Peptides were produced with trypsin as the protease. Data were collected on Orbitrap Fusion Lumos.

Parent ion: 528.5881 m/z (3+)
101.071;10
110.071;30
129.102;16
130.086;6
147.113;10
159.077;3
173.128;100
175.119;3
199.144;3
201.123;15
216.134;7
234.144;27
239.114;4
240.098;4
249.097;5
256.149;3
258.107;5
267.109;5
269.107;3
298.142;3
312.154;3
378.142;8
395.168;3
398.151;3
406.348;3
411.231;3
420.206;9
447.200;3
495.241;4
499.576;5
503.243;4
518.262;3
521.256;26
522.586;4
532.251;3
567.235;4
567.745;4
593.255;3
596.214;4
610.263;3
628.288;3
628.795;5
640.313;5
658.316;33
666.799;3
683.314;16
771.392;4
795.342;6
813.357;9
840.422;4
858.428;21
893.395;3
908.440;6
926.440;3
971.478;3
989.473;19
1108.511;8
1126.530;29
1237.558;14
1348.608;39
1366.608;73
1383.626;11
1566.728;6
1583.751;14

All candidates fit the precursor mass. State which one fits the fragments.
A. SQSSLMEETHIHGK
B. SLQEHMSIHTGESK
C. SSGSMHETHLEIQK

Candidate B: SLQEHMSIHTGESK.

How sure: almost certain, 99%
Peak annotations: a2 = 173.13, y12-NH3 = 1366.61, y6 = 658.32, imm H = 110.07, y10 = 1126.53, y2 = 234.14, y5 = 521.26, y8 = 858.43, y9 = 989.47, y1-H2O = 129.10, y12-H2O 2+ = 683.31, b2 = 201.12, y11-H2O = 1237.56, precursor = 1583.75, y12 = 1383.63, y1 = 147.11, imm Q = 101.07, y4 = 420.21, b7 = 813.36, y10-H2O = 1108.51, y2-H2O = 216.13, y1-NH3 = 130.09, b8-H2O = 908.44, b7-H2O = 795.34, int(EH) = 267.11, y13 3+ = 499.58, int(EH-H2O) = 249.10, int(QE) = 258.11, y6-H2O = 640.31, y8-H2O = 840.42, y7 = 771.39, y9 2+ = 495.24, int(HT) = 239.11, int(QE-H2O) = 240.10, precursor-H2O 3+ = 522.59, y5-H2O = 503.24, int(EHM) = 398.15, y11 2+ = 628.29, b5 2+ = 298.14, b8 = 926.44, int(QEH) = 395.17, b12-H2O 2+ = 666.80, int(HM) = 269.11, b9 2+ = 532.25, int(TG) = 159.08, b3-NH3 = 312.15